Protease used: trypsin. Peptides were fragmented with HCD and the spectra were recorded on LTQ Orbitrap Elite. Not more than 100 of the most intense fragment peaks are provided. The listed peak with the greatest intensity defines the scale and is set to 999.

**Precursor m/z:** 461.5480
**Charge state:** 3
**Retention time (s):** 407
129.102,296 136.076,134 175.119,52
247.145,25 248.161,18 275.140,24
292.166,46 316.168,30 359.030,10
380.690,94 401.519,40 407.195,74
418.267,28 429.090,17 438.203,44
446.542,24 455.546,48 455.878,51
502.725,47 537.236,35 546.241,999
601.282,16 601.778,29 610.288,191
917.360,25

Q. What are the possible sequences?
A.
1. YKSEDEANRDR (99%)

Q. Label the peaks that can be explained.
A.
- y1, 175.119
- y5^2+, 316.168
- y6^2+, 380.690
- y7^2+, 438.203
- y8^2+, 502.725
- y9^2+, 546.241
- y10^2+, 610.288
- y10^3+, 407.195
- b2, 292.166
- y9-H2O^2+, 537.236
- y10-H2O^2+, 601.282
- y10-NH3^2+, 601.778
- b2-NH3, 275.140
- precursor-H2O^3+, 455.546
- precursor-NH3^3+, 455.878
- immonium Y, 136.076